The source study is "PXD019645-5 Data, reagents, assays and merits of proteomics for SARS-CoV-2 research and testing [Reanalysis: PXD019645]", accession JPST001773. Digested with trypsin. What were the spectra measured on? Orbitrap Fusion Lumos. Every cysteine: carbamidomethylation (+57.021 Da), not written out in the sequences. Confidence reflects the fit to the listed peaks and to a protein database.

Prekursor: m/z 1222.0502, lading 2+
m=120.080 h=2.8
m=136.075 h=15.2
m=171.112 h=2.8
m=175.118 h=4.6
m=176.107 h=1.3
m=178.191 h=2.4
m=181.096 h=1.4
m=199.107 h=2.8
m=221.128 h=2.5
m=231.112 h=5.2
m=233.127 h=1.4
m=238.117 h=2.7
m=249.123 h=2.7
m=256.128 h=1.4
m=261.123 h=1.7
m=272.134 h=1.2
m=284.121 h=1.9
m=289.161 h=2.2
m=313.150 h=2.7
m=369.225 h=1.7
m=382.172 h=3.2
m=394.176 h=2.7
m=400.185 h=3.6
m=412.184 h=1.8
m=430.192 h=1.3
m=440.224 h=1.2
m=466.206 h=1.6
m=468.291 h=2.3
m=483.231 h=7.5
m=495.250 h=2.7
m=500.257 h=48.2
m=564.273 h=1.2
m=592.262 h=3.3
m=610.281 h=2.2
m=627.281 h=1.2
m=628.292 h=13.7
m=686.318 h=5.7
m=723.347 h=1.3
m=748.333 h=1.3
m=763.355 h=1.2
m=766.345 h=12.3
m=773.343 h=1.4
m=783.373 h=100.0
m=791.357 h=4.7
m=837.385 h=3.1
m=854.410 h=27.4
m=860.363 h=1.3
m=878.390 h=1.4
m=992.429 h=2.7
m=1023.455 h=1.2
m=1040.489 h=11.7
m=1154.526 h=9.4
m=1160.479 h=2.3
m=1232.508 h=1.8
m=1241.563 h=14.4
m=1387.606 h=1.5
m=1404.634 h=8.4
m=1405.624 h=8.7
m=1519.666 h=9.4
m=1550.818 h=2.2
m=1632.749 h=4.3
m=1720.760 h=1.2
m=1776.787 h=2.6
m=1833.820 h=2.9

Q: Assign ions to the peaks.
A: y1 (175.118), y2 (289.161), y4 (500.257), y6 (686.318), y7 (783.373), y8 (854.410), y9 (1040.489), y10 (1154.526), y11 (1241.563), y12 (1404.634), y13 (1519.666), y14 (1632.749), y16 (1776.787), y17 (1833.820), b2 (249.123), b3 (412.184), b5 (610.281), y2-NH3 (272.134), y4-NH3 (483.231), y7-NH3 (766.345), y8-NH3 (837.385), y9-NH3 (1023.455), y12-NH3 (1387.606), b2-H2O (231.112), b3-H2O (394.176), a2 (221.128), int(PT-CO) (171.112), int(PT-H2O) (181.096), int(PT) (199.107), int(YP-CO) (233.127), int(PTG-H2O) (238.117), int(PTG) (256.128), int(YP) (261.123), int(PGE) (284.121), int(PTGG) (313.150), int(PTGGS) (400.185), imm(F) (120.080), imm(Y) (136.075)

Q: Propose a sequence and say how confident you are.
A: FTYPTGGSLDYSNWAPGEPNNR
Probability correct: 0.99

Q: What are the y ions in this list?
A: y1, y2, y4, y6, y7, y8, y9, y10, y11, y12, y13, y14, y16 and y17.